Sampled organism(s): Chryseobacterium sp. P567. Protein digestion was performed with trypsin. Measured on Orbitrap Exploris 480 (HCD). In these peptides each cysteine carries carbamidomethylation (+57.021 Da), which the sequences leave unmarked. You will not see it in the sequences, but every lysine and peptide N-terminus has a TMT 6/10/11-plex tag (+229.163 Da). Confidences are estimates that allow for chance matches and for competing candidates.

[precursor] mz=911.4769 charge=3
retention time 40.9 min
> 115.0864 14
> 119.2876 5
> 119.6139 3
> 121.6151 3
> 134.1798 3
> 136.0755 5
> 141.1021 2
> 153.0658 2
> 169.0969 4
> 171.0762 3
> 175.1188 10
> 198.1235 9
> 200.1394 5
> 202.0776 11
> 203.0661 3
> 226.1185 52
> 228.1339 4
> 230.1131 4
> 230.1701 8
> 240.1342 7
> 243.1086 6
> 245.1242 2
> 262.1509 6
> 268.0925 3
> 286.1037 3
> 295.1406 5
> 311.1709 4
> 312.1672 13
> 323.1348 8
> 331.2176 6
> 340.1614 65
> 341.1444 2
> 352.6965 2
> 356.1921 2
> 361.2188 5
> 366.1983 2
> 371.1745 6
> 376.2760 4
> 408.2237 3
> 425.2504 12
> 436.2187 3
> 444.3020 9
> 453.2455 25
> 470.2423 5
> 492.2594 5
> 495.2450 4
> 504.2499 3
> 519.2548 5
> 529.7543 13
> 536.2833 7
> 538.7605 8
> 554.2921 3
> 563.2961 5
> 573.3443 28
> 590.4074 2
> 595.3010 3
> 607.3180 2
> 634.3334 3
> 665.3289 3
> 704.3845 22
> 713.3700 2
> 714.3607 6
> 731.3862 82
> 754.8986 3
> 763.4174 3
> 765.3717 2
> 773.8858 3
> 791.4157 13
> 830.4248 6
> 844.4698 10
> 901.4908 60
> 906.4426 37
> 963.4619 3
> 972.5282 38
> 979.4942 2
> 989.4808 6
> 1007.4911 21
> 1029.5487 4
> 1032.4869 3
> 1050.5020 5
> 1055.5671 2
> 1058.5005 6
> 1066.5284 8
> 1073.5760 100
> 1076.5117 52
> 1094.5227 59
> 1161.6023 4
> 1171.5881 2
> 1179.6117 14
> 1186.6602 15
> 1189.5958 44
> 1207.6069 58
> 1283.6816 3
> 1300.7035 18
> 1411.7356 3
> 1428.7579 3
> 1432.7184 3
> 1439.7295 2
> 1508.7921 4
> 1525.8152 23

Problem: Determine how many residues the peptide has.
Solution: The peptide is 24 residues long.

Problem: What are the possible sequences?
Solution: TIEMSDTSLPQNITAGLPAAMVSR, confident, 99%

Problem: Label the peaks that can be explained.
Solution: y11 1073.5760, y7 731.3862, PQN internal 340.1614, y9 901.4908, b8 1094.5227, b9 1207.6069, PQ internal 226.1185, b8-H2O 1076.5117, b9-H2O 1189.5958, y10 972.5282, b6 906.4426, b3 573.3443, LPQN internal 453.2455, y15 1525.8152, b4 704.3845, b7 1007.4911, y13 1300.7035, y12 1186.6602, a9 1179.6117, b5 791.4157, y1 175.1188, y8 844.4698, b2 444.3020, PQ-CO internal 198.1235, tag ion 230.1701, a8 1066.5284, PAA internal 240.1342, y7-NH3 714.3607, QN internal 243.1086, b1 331.2176, PAAM internal 371.1745, y2 262.1509, b7-H2O 989.4808, y4 492.2594, PAAMV internal 470.2423, y3 361.2188, NI-CO internal 200.1394, y5 563.2961, y15-NH3 1508.7921, NI internal 228.1339, PA internal 169.0969, TAG internal 230.1131, y15-NH3++ 754.8986, y14 1428.7579, y14-NH3 1411.7356, SD internal 203.0661, y15++ 763.4174, y6 634.3334, PQNIT internal 554.2921, y13-NH3 1283.6816, b11 1432.7184, y7-H2O 713.3700, y2-NH3 245.1242, a7 979.4942, PA-CO internal 141.1021, y7++ 366.1983, y11-H2O 1055.5671, QNI internal 356.1921

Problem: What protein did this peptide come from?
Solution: Efflux transporter outer membrane subunit (EG352_11410, A0AAD1DVX6, Chryseobacterium indologenes), residues 266 to 289; it is shared, with other genes numbering 1.

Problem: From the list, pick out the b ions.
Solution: b1, b2, b3, b4, b5, b6, b7, b8, b9 and b11.